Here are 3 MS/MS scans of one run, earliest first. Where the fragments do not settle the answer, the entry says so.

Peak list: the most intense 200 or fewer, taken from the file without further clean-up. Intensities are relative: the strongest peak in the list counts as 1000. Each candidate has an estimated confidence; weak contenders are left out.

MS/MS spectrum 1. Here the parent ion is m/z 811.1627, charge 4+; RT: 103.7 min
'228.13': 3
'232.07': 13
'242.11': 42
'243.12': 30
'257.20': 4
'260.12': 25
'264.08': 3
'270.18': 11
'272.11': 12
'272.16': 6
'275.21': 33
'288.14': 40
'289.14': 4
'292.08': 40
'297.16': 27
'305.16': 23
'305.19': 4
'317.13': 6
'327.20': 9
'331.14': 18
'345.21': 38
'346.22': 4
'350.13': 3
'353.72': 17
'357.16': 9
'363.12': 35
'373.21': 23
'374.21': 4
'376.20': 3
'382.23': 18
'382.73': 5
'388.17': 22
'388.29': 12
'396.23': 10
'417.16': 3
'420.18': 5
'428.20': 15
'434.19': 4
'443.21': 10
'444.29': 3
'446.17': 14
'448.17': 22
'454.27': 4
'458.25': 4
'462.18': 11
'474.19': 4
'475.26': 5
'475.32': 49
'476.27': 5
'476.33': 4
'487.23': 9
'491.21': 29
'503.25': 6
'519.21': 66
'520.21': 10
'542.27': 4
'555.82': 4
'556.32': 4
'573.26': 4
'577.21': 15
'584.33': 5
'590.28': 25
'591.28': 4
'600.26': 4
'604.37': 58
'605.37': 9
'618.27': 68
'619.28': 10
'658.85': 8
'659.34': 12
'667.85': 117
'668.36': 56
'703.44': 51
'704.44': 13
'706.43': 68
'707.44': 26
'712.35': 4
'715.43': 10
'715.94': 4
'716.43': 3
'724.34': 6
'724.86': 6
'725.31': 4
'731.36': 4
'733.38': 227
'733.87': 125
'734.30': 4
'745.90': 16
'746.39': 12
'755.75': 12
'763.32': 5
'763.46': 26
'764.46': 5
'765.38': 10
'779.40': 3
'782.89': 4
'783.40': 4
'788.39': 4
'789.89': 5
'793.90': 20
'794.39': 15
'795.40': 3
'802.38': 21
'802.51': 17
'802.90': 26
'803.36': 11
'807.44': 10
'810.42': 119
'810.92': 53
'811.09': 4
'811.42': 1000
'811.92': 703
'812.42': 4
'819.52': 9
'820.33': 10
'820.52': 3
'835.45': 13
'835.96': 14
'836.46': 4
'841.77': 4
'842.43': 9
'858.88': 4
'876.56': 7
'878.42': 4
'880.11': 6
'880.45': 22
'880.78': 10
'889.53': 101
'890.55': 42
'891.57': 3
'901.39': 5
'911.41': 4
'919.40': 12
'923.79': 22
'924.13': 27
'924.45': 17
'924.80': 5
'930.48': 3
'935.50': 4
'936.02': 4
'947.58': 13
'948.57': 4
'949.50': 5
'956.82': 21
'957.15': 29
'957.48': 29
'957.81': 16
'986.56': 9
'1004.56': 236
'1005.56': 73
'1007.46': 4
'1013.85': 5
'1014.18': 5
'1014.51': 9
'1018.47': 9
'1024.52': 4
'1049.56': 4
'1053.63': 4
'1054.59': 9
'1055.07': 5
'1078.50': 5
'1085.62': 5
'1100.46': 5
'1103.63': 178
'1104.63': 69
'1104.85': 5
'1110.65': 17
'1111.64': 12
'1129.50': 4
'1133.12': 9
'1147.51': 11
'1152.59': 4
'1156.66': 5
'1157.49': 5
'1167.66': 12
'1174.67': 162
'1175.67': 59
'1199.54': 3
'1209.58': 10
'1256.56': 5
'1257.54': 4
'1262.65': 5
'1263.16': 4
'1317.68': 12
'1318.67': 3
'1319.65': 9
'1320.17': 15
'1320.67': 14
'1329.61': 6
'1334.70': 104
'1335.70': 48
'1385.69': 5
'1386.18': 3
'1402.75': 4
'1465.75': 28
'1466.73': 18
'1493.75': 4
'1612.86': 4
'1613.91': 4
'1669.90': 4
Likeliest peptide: unknown

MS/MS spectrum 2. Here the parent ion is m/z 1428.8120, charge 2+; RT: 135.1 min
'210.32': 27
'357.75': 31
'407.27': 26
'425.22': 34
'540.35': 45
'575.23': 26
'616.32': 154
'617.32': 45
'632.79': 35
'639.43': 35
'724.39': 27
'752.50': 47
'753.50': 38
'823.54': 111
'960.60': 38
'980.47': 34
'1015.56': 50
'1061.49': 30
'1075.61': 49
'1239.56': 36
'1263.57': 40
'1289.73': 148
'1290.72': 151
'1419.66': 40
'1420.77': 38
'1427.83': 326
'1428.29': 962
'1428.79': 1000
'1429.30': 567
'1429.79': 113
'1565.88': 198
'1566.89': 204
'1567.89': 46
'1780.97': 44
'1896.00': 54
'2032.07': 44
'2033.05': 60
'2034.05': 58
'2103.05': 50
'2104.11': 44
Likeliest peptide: KAQLVVIAHDVDPIEIVVWLPALC[Carbamidomethyl]R as its M+2 isotope
Match probability: 90%
Calculated monoisotopic mass: 2853.5939 Da
Backbone bonds with an ion: 8 of 24
Source protein: 60S ribosomal protein L7a (NEMVEDRAFT_v1g236492, A7RN14)
Residues: 151-175
Organism: Nematostella vectensis
Peak assignments:
540.35  b5
616.32  y5
617.32  y5 iso1
639.43  b6
752.50  b7
753.50  b7 iso1
823.54  b8
960.60  b9
1075.61  b10
1289.73  b12
1290.72  b12 iso1
1565.88  y13
1566.89  y13 iso1
1567.89  y13 iso2
2032.07  y17

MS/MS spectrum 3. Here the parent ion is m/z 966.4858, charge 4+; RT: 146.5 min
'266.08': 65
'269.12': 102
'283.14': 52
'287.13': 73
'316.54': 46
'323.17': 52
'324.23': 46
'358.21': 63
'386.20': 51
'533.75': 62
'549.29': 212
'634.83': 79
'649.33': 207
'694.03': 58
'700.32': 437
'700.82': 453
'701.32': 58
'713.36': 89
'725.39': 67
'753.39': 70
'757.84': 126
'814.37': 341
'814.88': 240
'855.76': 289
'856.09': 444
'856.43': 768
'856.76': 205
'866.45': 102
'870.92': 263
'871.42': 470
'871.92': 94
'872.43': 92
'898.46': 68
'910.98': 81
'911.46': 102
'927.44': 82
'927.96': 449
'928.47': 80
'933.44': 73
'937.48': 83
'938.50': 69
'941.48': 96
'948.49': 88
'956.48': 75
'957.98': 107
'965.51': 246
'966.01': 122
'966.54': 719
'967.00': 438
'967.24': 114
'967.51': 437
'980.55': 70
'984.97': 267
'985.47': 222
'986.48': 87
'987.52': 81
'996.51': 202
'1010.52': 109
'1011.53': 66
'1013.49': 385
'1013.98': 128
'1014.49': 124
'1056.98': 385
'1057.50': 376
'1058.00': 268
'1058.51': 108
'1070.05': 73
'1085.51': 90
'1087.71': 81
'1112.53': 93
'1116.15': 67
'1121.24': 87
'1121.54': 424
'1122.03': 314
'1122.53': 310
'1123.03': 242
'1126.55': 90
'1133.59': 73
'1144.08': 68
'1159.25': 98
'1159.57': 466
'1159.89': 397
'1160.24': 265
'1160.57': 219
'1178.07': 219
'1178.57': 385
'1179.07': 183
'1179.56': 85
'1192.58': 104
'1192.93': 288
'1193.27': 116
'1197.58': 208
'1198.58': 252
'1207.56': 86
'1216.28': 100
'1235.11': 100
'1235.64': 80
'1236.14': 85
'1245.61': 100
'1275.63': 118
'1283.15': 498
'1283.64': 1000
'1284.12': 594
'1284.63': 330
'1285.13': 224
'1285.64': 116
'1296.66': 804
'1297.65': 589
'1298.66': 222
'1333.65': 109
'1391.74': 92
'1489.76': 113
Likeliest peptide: AGSAVDAFIDHLVPLLESGDIIIDGGNSEYKDSMRR as its M+2 isotope
Match probability: 90%
Calculated monoisotopic mass: 3859.9051 Da
Backbone bonds with an ion: 15 of 35
Source protein: 6-phosphogluconate dehydrogenase, decarboxylating (NEMVEDRAFT_v1g230495, A7SLT6)
Residues: 79-114
Organism: Nematostella vectensis
Peak assignments:
269.12  b4-H2O
287.13  b4
324.23  int. PLL
358.21  a5
386.20  b5
533.75  b11-H2O++
549.29  y4
700.32  y12++
700.82  y12++ iso1
701.32  y12++ iso2
757.84  y13++
814.37  y14++
814.88  y14++ iso1
855.76  y23+++
856.09  y23+++ iso1
856.43  y23+++ iso2
856.76  y23+++ iso3
870.92  y15++
871.42  y15++ iso1
871.92  y15++ iso2
937.48  y7-H2O
984.97  y17++
985.47  y17++ iso1
1010.52  y27+++
1013.49  y18++
1013.98  y18++ iso1
1014.49  y18++ iso2
1056.98  y19++
1112.53  y20-H2O++
1121.54  y20++
1159.25  y31+++
1178.07  y21++
1178.57  y21++ iso1
1179.07  y21++ iso2
1197.58  b12
1198.58  b12 iso1
1283.15  y23++
1283.64  y23++ iso1
1296.66  b13
1297.65  b13 iso1
1298.66  b13 iso2

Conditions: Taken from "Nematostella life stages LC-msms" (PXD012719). Source species: Nematostella vectensis. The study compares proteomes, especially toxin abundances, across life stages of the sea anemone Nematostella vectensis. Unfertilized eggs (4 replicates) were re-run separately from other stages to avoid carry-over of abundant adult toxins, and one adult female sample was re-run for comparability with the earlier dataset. Enzyme: trypsin. Which instrument and fragmentation? Q Exactive and HCD.